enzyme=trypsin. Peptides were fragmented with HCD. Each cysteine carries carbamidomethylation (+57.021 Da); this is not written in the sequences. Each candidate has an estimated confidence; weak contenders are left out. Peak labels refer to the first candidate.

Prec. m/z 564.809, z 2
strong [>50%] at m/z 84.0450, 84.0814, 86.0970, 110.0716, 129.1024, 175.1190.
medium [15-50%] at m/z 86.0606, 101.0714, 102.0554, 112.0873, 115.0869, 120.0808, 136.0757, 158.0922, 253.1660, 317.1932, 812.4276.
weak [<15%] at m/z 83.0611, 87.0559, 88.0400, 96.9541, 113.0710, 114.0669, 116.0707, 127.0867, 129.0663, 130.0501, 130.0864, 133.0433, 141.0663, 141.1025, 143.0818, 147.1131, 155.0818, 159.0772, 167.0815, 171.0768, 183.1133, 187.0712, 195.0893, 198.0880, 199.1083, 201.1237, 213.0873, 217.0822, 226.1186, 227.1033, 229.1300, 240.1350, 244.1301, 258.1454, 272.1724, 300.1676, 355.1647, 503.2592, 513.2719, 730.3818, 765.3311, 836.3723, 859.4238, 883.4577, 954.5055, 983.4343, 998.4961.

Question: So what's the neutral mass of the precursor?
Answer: In daltons, 1127.603, from (m/z − 1.00728) × 2.

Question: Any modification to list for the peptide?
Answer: No, nothing to report.

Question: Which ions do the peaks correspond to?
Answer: 175.1190 is y1 +R, 317.1932 is y3 +AA, 503.2592 is y5 +AD, 730.3818 is y7 +NI, 859.4238 is y8 +E, 513.2719 is b4, 812.4276 is b7 +IAD, 883.4577 is b8 +A, 954.5055 is b9 +A, 158.0922 is y1-NH3, 229.1300 is y2-NH3, 300.1676 is y3-NH3, 998.4961 is y9-NH3, 253.1660 is b2-NH3, 84.0450 is immonium E-H2O, 86.0970 is immonium L/I, 87.0559 is immonium N, 88.0400 is immonium D, 102.0554 is immonium E, 112.0873 is immonium R-NH3

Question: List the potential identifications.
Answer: IRENIADAAR
How sure: 99%